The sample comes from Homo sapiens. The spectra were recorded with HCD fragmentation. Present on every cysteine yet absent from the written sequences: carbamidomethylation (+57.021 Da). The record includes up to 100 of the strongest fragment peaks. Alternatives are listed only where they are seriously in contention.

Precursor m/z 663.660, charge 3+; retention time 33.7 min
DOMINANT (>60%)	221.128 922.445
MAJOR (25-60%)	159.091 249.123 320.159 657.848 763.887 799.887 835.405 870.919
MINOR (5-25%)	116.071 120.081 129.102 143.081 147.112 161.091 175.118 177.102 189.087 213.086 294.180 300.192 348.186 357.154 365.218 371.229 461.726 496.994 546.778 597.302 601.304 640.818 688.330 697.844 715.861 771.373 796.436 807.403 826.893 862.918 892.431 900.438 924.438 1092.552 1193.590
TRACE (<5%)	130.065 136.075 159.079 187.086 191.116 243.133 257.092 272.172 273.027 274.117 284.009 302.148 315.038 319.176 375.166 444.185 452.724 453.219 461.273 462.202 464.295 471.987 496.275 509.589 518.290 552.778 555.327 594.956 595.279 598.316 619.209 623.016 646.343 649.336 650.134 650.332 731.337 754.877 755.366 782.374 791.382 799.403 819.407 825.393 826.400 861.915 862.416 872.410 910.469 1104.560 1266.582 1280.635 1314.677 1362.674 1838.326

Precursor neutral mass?
Computed: 1987.958 Da. Method: (m/z − 1.00728) × 3.

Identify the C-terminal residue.
The residue is arginine (R).

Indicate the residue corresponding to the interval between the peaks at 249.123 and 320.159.
It works out to 71.036, which fits alanine (A) (residue mass 71.037).

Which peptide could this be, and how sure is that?
TFAAGFNSTGLPHSHSTTR [0.90]

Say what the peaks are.
120.081 -> imm(F); 143.081 -> AA internal; 161.091 -> ST-CO internal; 175.118 -> y(1); 189.087 -> ST internal; 221.128 -> a(2); 249.123 -> b(2); 302.148 -> b(3)-H2O; 320.159 -> b(3); 452.724 -> y(8)-H2O²⁺; 461.726 -> y(8)²⁺; 546.778 -> y(10)²⁺; 595.279 -> b(6); 597.302 -> y(11)²⁺; 601.304 -> y(5); 640.818 -> y(12)²⁺; 688.330 -> y(6); 697.844 -> y(13)²⁺; 771.373 -> y(14)²⁺; 799.887 -> y(15)²⁺; 825.393 -> y(7); 826.400 -> y(16)-H2O²⁺; 826.893 -> y(16)-NH3²⁺; 835.405 -> y(16)²⁺; 861.915 -> y(17)-H2O²⁺; 862.416 -> y(17)-NH3²⁺; 862.918 -> y(17)-NH3²⁺ 13C; 870.919 -> y(17)²⁺; 922.445 -> y(8); 1092.552 -> y(10); 1193.590 -> y(11); 1280.635 -> y(12)